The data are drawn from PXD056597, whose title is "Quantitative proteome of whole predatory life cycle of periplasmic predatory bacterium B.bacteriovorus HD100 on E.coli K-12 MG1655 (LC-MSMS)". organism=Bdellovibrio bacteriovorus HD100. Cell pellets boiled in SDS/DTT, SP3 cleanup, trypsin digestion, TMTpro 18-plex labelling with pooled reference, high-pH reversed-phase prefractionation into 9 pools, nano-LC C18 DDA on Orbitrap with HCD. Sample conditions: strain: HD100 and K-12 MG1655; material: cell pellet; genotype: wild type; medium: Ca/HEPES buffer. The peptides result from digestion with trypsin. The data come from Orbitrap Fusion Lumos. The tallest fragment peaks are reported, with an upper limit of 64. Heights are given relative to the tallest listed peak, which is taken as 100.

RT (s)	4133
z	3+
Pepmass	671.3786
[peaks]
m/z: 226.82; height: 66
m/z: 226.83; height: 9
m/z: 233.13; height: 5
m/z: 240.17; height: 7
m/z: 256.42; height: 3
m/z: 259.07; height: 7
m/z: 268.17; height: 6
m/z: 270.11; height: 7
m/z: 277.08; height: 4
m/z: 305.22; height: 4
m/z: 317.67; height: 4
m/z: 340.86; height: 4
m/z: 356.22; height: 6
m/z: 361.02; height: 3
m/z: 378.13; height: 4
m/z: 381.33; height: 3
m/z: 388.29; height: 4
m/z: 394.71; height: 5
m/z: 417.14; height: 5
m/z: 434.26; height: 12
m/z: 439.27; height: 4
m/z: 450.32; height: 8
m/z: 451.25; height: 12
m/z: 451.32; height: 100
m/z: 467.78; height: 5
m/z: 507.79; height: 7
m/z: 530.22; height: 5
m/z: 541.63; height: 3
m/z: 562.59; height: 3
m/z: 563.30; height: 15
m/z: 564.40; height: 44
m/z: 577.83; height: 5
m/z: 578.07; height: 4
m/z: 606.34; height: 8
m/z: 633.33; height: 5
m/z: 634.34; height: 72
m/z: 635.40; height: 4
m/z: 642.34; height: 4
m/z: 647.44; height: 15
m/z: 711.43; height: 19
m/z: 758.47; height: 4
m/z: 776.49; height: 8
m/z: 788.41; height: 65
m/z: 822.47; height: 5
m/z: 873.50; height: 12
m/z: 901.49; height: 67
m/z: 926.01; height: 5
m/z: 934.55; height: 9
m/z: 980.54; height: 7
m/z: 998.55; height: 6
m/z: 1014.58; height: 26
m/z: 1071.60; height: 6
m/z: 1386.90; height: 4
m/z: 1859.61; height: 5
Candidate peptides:
1. (tmtpro)-EEAPGLLGTEM(ox)IK(tmtpro), probability 99%
Modifications: a TMTpro tag on the N-terminus, oxidation on M11 and a TMTpro tag on K13 | Calculated mass: 2011.1157 Da | Share of listed intensity explained: 71% | Cleavages seen: 10 of 12 | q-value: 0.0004 | Source protein: Glutathione peroxidase (B9G79_15750, A0A1Z3NBU9) | Organism: Bdellovibrio bacteriovorus | Measured neutral mass: 2011.114 Da | Residues the ladder does not order: P4-G5, T9-E10
Labelled peaks:
451.32	y(1)
564.40	y(2)
711.43	y(3)
356.22	y(3)^2
998.55	y(6)
434.26	b(1)
563.30	b(2)
634.34	b(3)
788.41	b(5)
901.49	b(6)
1014.58	b(7)
1071.60	b(8)
647.44	y(3)-CH4SO
776.49	y(4)-CH4SO
822.47	y(4)-H2O
934.55	y(6)-CH4SO
980.54	y(6)-H2O
606.34	a(3)
873.50	a(6)
259.07	internal EM(ox)-H2O
268.17	internal PGL
277.08	internal EM(ox)
378.13	internal TEM(ox)
305.22	intact tag